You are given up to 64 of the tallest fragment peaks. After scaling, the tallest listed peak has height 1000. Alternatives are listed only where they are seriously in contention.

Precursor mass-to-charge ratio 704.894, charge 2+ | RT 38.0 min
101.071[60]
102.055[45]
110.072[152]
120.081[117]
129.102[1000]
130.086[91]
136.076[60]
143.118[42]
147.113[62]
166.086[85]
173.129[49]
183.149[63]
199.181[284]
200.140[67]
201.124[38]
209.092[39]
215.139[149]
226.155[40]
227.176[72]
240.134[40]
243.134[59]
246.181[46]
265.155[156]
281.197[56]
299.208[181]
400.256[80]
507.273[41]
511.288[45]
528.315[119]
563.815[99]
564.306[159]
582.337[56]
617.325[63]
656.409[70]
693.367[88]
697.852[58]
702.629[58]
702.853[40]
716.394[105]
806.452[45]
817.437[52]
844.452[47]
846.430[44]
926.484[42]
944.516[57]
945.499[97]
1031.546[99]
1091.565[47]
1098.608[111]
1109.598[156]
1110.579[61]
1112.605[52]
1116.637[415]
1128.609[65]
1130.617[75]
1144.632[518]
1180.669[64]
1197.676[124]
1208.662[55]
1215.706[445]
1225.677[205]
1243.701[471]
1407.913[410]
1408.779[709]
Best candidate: KAVTQKSSNSLVF
Estimated confidence: 0.99
Modified residues: none | Elemental formula: C62H105N17O20 | Residues the ladder does not order: K1-A2, S7-N9
Explained peaks: imm Q at 101.07, imm F at 120.08, y1 at 166.09, b2 at 200.14, y2 at 265.16, b3-H2O at 281.20, b3 at 299.21, b4 at 400.26, b10-H2O++ at 507.27, b5-NH3 at 511.29, b5 at 528.32, b11-H2O++ at 563.82, b11-NH3++ at 564.31, b6 at 656.41, b9 at 944.52, b10 at 1031.55, y10 at 1110.58, a11 at 1116.64, b11 at 1144.63, a12 at 1215.71, b12 at 1243.70, precursor at 1408.78

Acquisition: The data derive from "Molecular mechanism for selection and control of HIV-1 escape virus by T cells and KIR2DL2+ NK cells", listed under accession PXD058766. The study covers Homo sapiens and Human immunodeficiency virus 1. Sample conditions: strain: CD4.221-C*12:02; material: B lymphoblastoid cells; treatment: HIV-1 NL4-3 PolV472A infection; genotype: virus Pol V472A mutant; time: 3 days post infection; extract: HLA class I peptides (W6/32 immunoprecipitation); fraction: even fraction pool. These are peptides measured without any protease digest. Which instrument? Q Exactive HF.